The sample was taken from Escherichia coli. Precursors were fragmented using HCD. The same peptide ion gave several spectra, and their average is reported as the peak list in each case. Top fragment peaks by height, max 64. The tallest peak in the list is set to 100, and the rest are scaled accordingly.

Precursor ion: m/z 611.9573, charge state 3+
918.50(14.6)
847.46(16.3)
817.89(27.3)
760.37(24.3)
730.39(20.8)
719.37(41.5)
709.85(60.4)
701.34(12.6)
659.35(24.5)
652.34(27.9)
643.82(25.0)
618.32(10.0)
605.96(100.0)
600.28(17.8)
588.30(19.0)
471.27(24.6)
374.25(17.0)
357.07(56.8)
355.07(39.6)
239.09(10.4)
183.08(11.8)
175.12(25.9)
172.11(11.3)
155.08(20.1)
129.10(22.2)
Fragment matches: y1 +R = 175.12 | y3 +AK = 374.25 | y5 +ED = 618.32 | y6 +T = 719.37 | y7 +K = 847.46 | y8 +A = 918.50 | y10^2 +EQ = 588.30 | y11^2 +Q = 652.34 | y12^2 +N[Deamidated] = 709.85 | y13^2 +T = 760.37 | y14^2 +D = 817.89 | y4-18 = 471.27 | y11-17^2 = 643.82 | b2-17 = 183.08 | a2 = 172.11 | precursor-18^3 = 605.96
Ranking:
1) QADTN[Deamidated]QEQAKTEDAKR, probability 99%
Mods: deamidation on N5
Formula: C72H120N24O32
Intensity explained: 67%
Bonds covered: 11 of 15
Order not shown by the fragments: Q1-A2, E7-Q8, E12-D13, A14-K15